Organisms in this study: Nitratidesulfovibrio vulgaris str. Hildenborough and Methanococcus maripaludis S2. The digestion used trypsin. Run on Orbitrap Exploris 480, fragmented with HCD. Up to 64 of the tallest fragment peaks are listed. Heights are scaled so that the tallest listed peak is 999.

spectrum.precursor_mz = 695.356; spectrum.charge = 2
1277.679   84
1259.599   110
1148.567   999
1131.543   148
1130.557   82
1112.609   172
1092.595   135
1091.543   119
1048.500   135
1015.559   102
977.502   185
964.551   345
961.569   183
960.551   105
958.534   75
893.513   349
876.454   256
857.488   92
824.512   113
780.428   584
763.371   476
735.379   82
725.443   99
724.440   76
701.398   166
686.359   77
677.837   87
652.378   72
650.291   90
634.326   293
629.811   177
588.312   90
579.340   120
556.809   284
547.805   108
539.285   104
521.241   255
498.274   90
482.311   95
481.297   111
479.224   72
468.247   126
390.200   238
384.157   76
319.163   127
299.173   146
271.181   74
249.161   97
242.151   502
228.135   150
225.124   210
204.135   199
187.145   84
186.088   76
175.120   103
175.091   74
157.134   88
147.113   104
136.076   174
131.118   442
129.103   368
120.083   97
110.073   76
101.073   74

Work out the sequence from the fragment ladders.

The 2+ precursor at m/z 695.356 corresponds to a neutral mass of 1388.697 Da.

y series, C-terminal residue first, counted from water plus a proton (19.018):
y1 147.113: +128.095 = K
y2 204.135: +57.022 = G
y3 319.163: +115.028 = D
y4 390.200: +71.037 = A
y5 521.241: +131.041 = M
y6 634.326: +113.085 = L/I
y7 763.371: +129.045 = E
y8 876.454: +113.083 = L/I
y9 977.502: +101.048 = T
y10 1091.543: +114.041 = N
y11 1148.567: +57.024 = G
Last y -> MH+ (whole peptide): 241.14 = a gap (could be L/I + Q, in either order)

b series, read from the N-terminus, starting from a proton (1.007):
b2 242.151: +241.144 = a gap (could be L/I + Q, in either order)
b3 299.173: +57.022 = G

Putting the steps together: [gap 241.144]GNTLELMADGK. This is not a full sequence. Any L could be I.

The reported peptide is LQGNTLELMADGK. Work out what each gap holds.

241.144 Da is LQ, whose residues add up to 241.143.
Whole peptide: calculated 1388.697 Da, measured 1388.697.

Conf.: 90%
Assigned peaks: 1148.567 [y11], 242.151 [b2], 763.371 [y7], 129.103 [y1-H2O], 634.326 [y6], 876.454 [y8], 521.241 [y5], 390.200 [y4], 225.124 [b2-NH3], 204.135 [y2], 977.502 [y9], 629.811 [y12-H2O 2+], 1131.543 [y11-NH3], 299.173 [b3], 319.163 [y3], 1091.543 [y10], 1259.599 [y12-NH3], 147.113 [y1], 1130.557 [y11-H2O], 686.359 [precursor-H2O 2+], 186.088 [internal QG], 271.181 [a3]
Probable second peptide in the scan: IGGAQAIGALAYGTK (2+), giving 228.135 [b3], 468.247 [y4], 539.285 [y5], 780.428 [y8], 893.513 [y9], 964.551 [y10]